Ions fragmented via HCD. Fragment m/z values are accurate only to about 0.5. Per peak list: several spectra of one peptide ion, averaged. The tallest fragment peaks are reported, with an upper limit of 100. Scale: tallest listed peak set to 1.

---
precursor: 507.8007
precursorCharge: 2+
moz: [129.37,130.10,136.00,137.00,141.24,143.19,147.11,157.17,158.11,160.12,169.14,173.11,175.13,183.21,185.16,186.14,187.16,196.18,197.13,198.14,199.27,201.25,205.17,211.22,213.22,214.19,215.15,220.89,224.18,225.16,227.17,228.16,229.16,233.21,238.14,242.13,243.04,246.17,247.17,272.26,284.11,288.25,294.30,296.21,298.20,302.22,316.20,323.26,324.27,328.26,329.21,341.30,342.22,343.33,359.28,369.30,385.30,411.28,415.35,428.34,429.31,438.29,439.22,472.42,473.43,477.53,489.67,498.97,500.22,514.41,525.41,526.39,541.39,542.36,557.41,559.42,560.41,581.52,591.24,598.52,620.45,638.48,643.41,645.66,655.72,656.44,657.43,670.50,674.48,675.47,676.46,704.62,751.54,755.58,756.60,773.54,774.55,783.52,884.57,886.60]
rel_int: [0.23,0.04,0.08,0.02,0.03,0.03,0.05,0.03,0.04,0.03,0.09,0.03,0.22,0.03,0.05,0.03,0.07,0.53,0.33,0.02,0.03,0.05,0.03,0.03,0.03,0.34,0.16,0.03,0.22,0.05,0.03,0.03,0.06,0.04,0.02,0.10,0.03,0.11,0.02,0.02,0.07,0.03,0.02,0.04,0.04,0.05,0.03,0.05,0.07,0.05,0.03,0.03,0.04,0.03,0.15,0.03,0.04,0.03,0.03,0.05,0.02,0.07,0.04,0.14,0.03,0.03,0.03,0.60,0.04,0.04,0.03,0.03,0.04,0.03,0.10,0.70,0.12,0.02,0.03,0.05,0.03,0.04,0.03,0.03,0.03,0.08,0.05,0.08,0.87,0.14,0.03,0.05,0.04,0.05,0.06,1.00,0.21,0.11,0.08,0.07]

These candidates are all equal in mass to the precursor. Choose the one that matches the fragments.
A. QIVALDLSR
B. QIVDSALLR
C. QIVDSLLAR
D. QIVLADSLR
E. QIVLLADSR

Option C: QIVDSLLAR.

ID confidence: 99%
Explained peaks: 175.13 y1; 246.17 y2; 359.28 y3; 472.42 y4; 559.42 y5; 674.48 y6; 773.54 y7; 886.60 y8; 242.13 b2; 656.44 b6; 157.17 y1-H2O; 158.11 y1-NH3; 229.16 y2-NH3; 541.39 y5-H2O; 224.18 b2-H2O; 323.26 b3-H2O; 324.27 b3-NH3; 438.29 b4-H2O; 525.41 b5-H2O; 638.48 b6-H2O; 751.54 b7-H2O; 214.19 a2; 498.97 precursor-H2O²⁺; 473.43 y4 iso1; 560.41 y5 iso1; 675.47 y6 iso1; 774.55 y7 iso1